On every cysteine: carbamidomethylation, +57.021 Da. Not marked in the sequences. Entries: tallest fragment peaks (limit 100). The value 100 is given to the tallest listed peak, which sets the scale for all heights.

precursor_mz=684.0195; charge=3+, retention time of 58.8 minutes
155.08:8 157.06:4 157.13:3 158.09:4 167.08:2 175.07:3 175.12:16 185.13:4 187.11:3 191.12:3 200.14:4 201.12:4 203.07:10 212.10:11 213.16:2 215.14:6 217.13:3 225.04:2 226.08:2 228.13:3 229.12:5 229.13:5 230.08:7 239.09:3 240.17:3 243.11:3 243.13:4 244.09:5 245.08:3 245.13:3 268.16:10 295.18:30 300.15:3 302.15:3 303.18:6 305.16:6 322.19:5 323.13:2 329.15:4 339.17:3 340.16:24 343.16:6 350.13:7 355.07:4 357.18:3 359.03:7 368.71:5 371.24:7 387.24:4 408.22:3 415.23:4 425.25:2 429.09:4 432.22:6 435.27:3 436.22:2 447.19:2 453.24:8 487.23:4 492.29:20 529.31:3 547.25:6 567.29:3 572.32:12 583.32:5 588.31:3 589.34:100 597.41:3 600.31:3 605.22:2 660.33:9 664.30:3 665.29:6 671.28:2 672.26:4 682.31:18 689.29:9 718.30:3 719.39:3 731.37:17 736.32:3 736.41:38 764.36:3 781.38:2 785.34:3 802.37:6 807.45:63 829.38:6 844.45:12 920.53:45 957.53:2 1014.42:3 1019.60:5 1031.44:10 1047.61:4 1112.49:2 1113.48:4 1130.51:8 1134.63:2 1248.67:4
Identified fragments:
y1 +R: 175.12
y2 +F: 322.19
y3 +I: 435.27
y4 +G: 492.29
y5 +P: 589.34
y5^2: 295.18
y6 +F: 736.41
y6^2: 368.71
y7 +A: 807.45
y8 +L: 920.53
y9 +V: 1019.60
y10 +N[Deamidated]: 1134.63
y11 +N: 1248.67
b2 +SD: 203.07
b3 +F: 350.13
b4 +P: 447.19
b6 +NQ: 689.29
b7 +I: 802.37
b9 +NN[Deamidated]: 1031.44
b10 +V: 1130.51
y1-NH3: 158.09
y2-NH3: 305.16
y5-NH3: 572.32
y6-NH3: 719.39
b6-H2O: 671.28
b6-NH3: 672.26
b7-NH3: 785.34
b9-NH3: 1014.42
b10-H2O: 1112.49
b10-NH3: 1113.48
a2: 175.07
internal-PG: 155.08
internal-LA-CO: 157.13
internal-LA: 185.13
internal-IN-CO: 200.14
internal-PN: 212.10
internal-VL: 213.16
internal-FP-CO: 217.13
internal-IN: 228.13
internal-NN[Deamidated]: 230.08
internal-NQ: 243.11
internal-FP: 245.13
internal-PGI: 268.16
internal-FPG: 302.15
internal-NN[Deamidated]V: 329.15
internal-PNQ: 340.16
internal-INN[Deamidated]: 343.16
internal-FPGI: 415.23
internal-PNQI: 453.24
internal-FPNQ: 487.23
internal-PNQIN: 567.29
internal-PNQINN[Deamidated]: 682.31
Peptide: SDFPNQINN[Deamidated]VLAFPGIFR (likely, 80%) or SDFPNQIN[Deamidated]NVLAFPGIFR (unlikely, 15%)
Measured neutral mass: 2049.037 Da

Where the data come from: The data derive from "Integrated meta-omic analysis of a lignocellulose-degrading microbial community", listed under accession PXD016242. Sample conditions: organism: SEM1b microbial consortium (Ruminiclostridium thermocellum, Coprothermobacter proteolyticus, Methanothermobacter thermautotrophicus and others); material: cells from culture; medium: spruce cellulose medium; time: 13 h. Cleaved with trypsin. For these measurements the instrument was Q Exactive and fragmentation was done by HCD.